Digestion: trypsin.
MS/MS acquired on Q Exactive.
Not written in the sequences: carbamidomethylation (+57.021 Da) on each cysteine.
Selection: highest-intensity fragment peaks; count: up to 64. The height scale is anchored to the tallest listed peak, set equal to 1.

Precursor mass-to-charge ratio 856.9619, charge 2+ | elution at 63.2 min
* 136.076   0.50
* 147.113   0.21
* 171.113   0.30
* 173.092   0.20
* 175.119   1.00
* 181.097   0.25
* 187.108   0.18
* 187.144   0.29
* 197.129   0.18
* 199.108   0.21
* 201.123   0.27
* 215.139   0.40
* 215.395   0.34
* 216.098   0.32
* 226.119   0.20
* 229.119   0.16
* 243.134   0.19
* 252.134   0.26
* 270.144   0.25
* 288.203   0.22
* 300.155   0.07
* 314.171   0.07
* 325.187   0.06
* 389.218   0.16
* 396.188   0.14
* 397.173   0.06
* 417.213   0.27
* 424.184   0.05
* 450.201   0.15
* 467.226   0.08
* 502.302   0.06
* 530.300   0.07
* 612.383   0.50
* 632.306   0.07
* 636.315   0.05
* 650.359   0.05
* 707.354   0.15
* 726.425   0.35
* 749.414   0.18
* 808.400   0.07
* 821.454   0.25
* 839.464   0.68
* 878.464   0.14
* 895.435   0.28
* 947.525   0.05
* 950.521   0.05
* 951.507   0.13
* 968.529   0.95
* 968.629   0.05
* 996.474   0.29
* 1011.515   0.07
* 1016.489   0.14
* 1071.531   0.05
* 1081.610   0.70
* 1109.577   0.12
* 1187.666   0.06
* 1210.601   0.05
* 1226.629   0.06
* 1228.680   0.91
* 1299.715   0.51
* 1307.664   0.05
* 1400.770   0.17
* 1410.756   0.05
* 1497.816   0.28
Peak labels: 175.119 = y1 +R; 288.203 = y2 +L; 612.383 = y5 +PNL; 726.425 = y6 +N; 968.529 = y8 +QN; 1081.610 = y9 +I; 1228.680 = y10 +F; 1299.715 = y11 +A; 650.359 = y11++; 1400.770 = y12 +T; 1497.816 = y13 +P; 749.414 = y13++; 216.098 = b2 +TN; 632.306 = b6; 951.507 = y8-NH3; 396.188 = b4-H2O; 397.173 = b4-NH3; 467.226 = b5-H2O; 171.113 = int. PT-CO; 173.092 = int. TA; 181.097 = int. PT-H2O; 199.108 = int. PT; 252.134 = int. PTA-H2O; 270.144 = int. PTA; 325.187 = int. PNL; 389.218 = int. FIQ; 417.213 = int. PTAF; 530.300 = int. PTAFI
Suggested sequence: TNPTAFIQNNPNLLR
Probability correct: 99%
Mods: none
Chemical formula: C75H121N23O23
Precursor error: +5.1 ppm
Matched intensity: 59%
Bond coverage: 10 of 14
Neutral mass: 1711.909 Da
Residues the ladder does not order: T1-N2, Q8-N9, P11-L13